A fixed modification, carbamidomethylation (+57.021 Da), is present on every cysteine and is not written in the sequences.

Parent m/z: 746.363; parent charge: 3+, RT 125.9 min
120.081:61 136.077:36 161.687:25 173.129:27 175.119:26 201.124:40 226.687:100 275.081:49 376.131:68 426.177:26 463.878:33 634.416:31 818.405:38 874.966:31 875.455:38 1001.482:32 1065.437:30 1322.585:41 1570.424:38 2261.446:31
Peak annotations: 175.119 y1 +R | 1065.437 y8 | 1322.585 y10 +EK | 818.405 y13(2+) +SLI | 275.081 b2 +CN | 376.131 b3 +T
Match: CNTLISLIEKENM(+15.99)EIEER 90%
Modified residues: oxidation on M13 | Molecular formula: C92H157N25O35S2 | Theoretical neutral mass: 2236.0715 Da | Bonds covered: 6 of 17 | Taxon: Homo sapiens | Order not shown by the fragments: C1-N2, S6-I8, E9-K10, E11-E17

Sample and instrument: This sample is of Homo sapiens origin. The study asks how G-quadruplex structures in core promoter DNA influence transcription by identifying nuclear proteins that bind a biotin-labeled G4-forming core promoter DNA. Pull-downs with HEK293T nuclear extract were done with or without the G4-stabilizing ligand TMPyP4 (20 µM). The digesting enzyme was trypsin. Tandem mass spectra were obtained on Orbitrap Exploris 480 by means of HCD fragmentation.